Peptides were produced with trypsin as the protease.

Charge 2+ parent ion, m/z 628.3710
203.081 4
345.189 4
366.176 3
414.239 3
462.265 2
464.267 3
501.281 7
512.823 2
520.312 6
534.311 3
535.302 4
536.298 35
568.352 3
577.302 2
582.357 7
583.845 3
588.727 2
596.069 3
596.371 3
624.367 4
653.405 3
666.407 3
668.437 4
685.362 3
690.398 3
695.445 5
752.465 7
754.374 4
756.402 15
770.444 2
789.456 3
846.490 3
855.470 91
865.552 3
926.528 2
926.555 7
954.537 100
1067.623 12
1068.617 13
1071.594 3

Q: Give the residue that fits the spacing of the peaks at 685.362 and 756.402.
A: The two peaks differ by 71.040; this matches alanine (A), residue mass 71.037.

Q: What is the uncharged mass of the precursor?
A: 1254.727 Da, the result of (m/z minus 1.00728) times 2.

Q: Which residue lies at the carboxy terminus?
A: The residue is alanine (A).

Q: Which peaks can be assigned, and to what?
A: 203.081 is b2 +MA; 501.281 is b5 +GLK; 685.362 is b7 +PS; 756.402 is b8 +A; 855.470 is b9 +V; 954.537 is b10 +V; 1067.623 is b11 +I; 534.311 is b11++; 583.845 is b12++ +V; 865.552 is y9-H2O

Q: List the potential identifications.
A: MAGLKPSAVVIVA, probability 99%